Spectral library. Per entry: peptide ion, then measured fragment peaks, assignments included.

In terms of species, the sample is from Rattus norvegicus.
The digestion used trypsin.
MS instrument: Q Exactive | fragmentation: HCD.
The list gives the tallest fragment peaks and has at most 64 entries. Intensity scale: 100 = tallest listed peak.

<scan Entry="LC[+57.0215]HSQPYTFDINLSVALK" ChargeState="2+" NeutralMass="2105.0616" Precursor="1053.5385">
<peak_mz>147.113 149.305 175.119 225.099 228.132 242.124 244.166 254.150 260.198 300.781 300.825 302.161 305.136 320.171 331.234 335.147 353.157 368.397 411.179 413.129 430.301 461.111 497.227 498.213 515.239 517.332 541.187 598.274 608.257 609.269 624.262 626.270 744.454 857.543 916.985 1119.647 1220.647 1249.540 1462.745 1476.659 1480.807 1482.783 1573.698 1591.844 1592.812 1695.867</peak_mz>
<relInt>23 6 9 24 6 7 10 7 14 13 11 9 7 10 25 7 19 6 48 7 8 6 10 24 16 22 7 11 40 7 8 61 8 10 12 8 10 9 8 10 100 18 11 13 12 11</relInt>
<ann>"y1+" "" "" "internal-HS" "" "" "" "" "y2+" "" "" "" "" "" "y3+" "internal-HSQ-H2O" "internal-HSQ" "" "b3+" "" "y4+" "" "" "b4+" "" "y5+" "" "a5+" "b5-H2O+" "" "internal-PYTFD" "b5+" "y7+" "y8+" "y16++" "y10+" "" "b10+" "" "b12+" "y13+" "" "" "y14-NH3+" "" "y15+"</ann>
</scan>
Estimated probability: 99%

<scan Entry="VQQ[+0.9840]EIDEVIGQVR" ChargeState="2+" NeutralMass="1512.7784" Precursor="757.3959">
<peak_mz>143.118 147.113 169.134 171.113 173.129 175.119 183.113 183.150 185.165 186.088 194.082 199.181 200.140 201.124 211.108 211.144 213.088 213.160 215.139 217.137 227.176 228.134 241.082 245.077 246.181 258.111 259.093 274.188 282.183 286.140 300.156 300.806 316.113 340.151 357.177 372.179 387.149 428.287 459.268 469.192 486.219 540.276 572.350 671.419 699.364 800.461 801.475 810.363 815.365 827.500 879.407 880.398 881.413 900.495 910.427 915.489 958.451 993.477 994.482 1028.576 1157.617 1268.638 1286.655 1397.694</peak_mz>
<relInt>12 14 18 17 7 35 7 7 15 6 12 6 11 10 33 6 8 11 6 16 6 86 9 9 7 15 13 9 8 7 13 6 7 7 29 6 16 11 56 7 20 6 40 31 8 36 15 7 8 11 6 16 14 12 6 84 7 6 7 52 36 11 100 9</relInt>
<ann>"internal-IG-CO" "" "" "internal-IG" "" "y1+" "" "" "internal-VI-CO" "internal-GQ" "" "" "a2+" "" "b2-NH3+" "" "" "internal-VI" "" "" "" "b2+" "internal-Q[+0.9840]E-H2O" "internal-DE" "" "" "internal-Q[+0.9840]E" "y2+" "" "" "" "" "" "b3-NH3+" "b3+" "internal-Q[+0.9840]EI" "internal-QQ[+0.9840]E" "" "y4+" "b4-NH3+" "b4+" "" "y5+" "y6+" "" "y7+" "" "" "" "" "" "" "" "" "" "y8+" "" "" "" "y9+" "y10+" "y11-H2O+" "y11+" "y12-NH3+"</ann>
</scan>
Estimated probability: 99%